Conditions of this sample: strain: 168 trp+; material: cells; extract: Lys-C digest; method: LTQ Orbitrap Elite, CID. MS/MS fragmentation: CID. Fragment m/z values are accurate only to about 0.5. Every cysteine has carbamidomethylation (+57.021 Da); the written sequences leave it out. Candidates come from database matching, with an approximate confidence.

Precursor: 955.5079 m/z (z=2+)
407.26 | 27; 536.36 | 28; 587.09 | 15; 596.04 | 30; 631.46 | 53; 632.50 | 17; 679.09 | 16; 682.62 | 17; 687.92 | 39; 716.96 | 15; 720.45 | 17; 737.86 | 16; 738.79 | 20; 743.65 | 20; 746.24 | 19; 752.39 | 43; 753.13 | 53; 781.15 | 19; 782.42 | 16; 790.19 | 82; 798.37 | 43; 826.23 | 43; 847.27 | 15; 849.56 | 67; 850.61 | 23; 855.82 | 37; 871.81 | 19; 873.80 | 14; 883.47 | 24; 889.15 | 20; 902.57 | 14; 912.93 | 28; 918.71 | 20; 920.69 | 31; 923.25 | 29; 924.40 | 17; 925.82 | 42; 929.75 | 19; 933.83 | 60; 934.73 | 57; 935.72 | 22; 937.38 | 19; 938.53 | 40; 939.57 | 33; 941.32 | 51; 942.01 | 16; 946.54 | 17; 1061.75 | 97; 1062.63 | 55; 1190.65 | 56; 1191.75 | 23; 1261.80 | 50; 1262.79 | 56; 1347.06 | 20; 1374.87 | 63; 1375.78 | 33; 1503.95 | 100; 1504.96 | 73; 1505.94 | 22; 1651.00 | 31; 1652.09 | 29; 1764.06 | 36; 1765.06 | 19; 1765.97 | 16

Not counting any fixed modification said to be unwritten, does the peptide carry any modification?
No reportable modification.

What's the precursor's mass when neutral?
1909.001 Da [(m/z − 1.00728) × 2].

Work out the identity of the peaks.
y3 (407.26) | y4 (536.36) | b10++ (596.04) | b11++ or y5-H2O (631.46) | b6 (682.62) | y6 (720.45) | y13++ (798.37) | b14++ (826.23) | y7 (849.56) | y7 13C (850.61) | y14++ (871.81) | a8 (918.71) | b8-NH3 (929.75) | b9 (1061.75) | b9 13C (1062.63) | b10 (1190.65) | b10 13C (1191.75) | b11 (1261.80) | b12 (1374.87) | b12 13C (1375.78) | b13 (1503.95) | b13 13C (1504.96) | b14 (1651.00) | b14 13C (1652.09) | b15 (1764.06) | b15 13C (1765.06)

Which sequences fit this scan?
APFPRITYDEAIEFLK
Probability correct: 0.99
Could also be: -

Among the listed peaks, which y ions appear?
y3, y4, y6, y7, y13 and y14.

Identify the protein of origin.
Asparagine--tRNA ligase (asnS, P39772), residues 272 to 287.

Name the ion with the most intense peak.
For m/z 1503.95, the assignment is b13: the first 13 residues (APFPRITYDEAIE), charge 1+.

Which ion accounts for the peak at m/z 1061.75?
mz=1061.75; ion=b9; description=the first 9 residues (APFPRITYD), charge 1+